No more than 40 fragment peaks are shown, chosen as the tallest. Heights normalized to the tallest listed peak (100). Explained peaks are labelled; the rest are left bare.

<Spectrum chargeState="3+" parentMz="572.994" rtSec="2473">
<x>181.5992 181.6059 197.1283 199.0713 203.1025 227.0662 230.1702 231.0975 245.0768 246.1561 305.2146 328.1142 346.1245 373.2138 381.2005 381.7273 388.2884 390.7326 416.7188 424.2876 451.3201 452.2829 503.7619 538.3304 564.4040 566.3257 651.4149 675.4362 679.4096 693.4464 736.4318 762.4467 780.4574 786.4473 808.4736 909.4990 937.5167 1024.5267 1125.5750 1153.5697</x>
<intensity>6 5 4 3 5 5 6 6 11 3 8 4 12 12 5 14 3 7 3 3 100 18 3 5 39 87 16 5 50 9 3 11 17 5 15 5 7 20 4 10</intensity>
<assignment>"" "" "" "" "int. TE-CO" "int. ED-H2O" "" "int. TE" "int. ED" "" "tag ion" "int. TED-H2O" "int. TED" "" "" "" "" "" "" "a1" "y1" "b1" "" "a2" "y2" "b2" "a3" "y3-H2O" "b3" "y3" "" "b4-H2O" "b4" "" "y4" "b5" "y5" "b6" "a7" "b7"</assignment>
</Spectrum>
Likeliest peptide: [TMTpro]-FNITEDELK[TMTpro], probability 0.99
Monoisotopic mass: 1715.9591 Da
Measured neutral mass: 1715.960 Da

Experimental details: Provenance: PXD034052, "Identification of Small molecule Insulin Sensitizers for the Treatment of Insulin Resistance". Species: Mus musculus. Sample conditions: multiplex: pooled TMTpro-16plex channels of mixed experimental conditions. Cleavage enzyme: trypsin. These are HCD spectra acquired on Orbitrap Eclipse.